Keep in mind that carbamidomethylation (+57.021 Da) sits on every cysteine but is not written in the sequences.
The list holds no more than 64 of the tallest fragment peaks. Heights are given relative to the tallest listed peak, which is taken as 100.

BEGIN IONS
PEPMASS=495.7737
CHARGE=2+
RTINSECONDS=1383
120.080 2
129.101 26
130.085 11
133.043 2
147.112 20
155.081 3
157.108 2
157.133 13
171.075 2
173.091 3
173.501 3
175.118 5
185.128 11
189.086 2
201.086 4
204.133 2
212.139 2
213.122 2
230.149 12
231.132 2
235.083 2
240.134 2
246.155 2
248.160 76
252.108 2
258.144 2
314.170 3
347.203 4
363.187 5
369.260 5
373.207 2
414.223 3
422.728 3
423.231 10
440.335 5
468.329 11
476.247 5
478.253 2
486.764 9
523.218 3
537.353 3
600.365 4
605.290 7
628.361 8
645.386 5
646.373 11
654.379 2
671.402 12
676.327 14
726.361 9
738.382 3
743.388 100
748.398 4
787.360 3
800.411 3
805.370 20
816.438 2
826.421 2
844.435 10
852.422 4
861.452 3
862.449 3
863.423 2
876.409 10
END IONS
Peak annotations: y1 147.112, y2 248.160, y3 363.187, y4 523.218, b3 369.260, b4 468.329, b5 628.361, b6 743.388, b7 844.435, y1-H2O 129.101, y1-NH3 130.085, y2-H2O 230.149, y2-NH3 231.132, b6-NH3 726.361, b7-H2O 826.421, a4 440.335, a5 600.365, a7 816.438, p-H2O++ 486.764, imm. C(cam) 133.043
Peptide matches:
1) RVIVCN[+0.9840]TK, 99%
Modifications: deamidation on N6; Chemical formula: C41H75N13O13S; Calculated mass: 989.5328 Da; Cleavages seen: 5 of 7; Species: Mus musculus; Neutral mass: 989.533 Da; Residues whose order the peaks leave open: R1-I3

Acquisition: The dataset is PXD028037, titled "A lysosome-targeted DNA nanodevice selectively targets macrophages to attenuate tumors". Organism of origin: Mus musculus. For digestion, trypsin was used. Recorded with HCD fragmentation (instrument: Orbitrap Fusion Lumos).